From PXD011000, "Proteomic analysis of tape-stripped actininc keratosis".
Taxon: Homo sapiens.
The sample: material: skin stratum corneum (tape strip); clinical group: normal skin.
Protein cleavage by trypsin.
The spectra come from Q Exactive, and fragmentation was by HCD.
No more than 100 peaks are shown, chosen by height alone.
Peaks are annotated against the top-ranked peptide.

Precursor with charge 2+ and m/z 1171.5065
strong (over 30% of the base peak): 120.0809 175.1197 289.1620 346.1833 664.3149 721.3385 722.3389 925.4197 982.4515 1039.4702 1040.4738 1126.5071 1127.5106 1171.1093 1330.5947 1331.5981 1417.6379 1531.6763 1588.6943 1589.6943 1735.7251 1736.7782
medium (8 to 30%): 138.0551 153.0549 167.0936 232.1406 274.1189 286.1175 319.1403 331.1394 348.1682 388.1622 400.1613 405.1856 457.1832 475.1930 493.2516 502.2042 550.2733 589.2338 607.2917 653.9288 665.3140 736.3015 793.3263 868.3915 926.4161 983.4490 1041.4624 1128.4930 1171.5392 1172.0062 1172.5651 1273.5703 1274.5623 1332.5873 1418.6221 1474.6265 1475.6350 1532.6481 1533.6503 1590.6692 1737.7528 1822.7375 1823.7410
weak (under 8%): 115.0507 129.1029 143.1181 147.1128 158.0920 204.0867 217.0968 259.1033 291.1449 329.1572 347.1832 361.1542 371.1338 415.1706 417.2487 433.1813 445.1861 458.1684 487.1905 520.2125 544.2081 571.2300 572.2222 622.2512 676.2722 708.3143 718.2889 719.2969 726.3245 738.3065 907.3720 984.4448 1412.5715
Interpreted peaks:
* 115.05 = b(2)
* 120.08 = imm F
* 158.09 = y(1)-NH3
* 175.12 = y(1)
* 232.14 = y(2)
* 259.10 = internal-GGGS
* 289.16 = y(3)
* 291.14 = a(4)
* 319.14 = b(4)
* 329.16 = y(4)-NH3
* 346.18 = y(4)
* 347.18 = y(4) isotope
* 405.19 = a(6)
* 415.17 = b(6)-H2O
* 433.18 = b(6)
* 493.25 = y(5)
* 502.20 = b(7)-H2O
* 520.21 = b(7)
* 550.27 = y(6)
* 589.23 = b(8)-H2O
* 607.29 = y(7)
* 664.31 = y(8)
* 665.31 = y(8) isotope
* 721.34 = y(9)
* 722.34 = y(9) isotope
* 736.30 = b(9)-H2O
* 793.33 = b(10)-H2O
* 868.39 = y(10)
* 907.37 = b(12)-H2O
* 925.42 = y(11)
* 926.42 = y(11) isotope
* 982.45 = y(12)
* 983.45 = y(12) isotope
* 984.44 = y(12) 2nd isotope
* 1039.47 = y(13)
* 1040.47 = y(13) isotope
* 1126.51 = y(14)
* 1127.51 = y(14) isotope
* 1273.57 = y(15)
* 1330.59 = y(16)
* 1331.60 = y(16) isotope
* 1417.64 = y(17)
* 1531.68 = y(19)
* 1588.69 = y(20)
* 1589.69 = y(20) isotope
* 1735.73 = b(22)
Leading candidate: GGFGGGSSFGGGSGFSGGGFGGGGFGGGR (99%)
Mods: none
Molecular formula: C101H136N32O34
Calculated mass: 2340.9897 Da
Precursor mass error: +3.7 ppm
Explained intensity: 69%
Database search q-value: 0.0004
Precursor neutral mass: 2340.998 Da
Specificity: one end was not made by the enzyme
Residues whose order the peaks leave open: F3-G4, S8-F9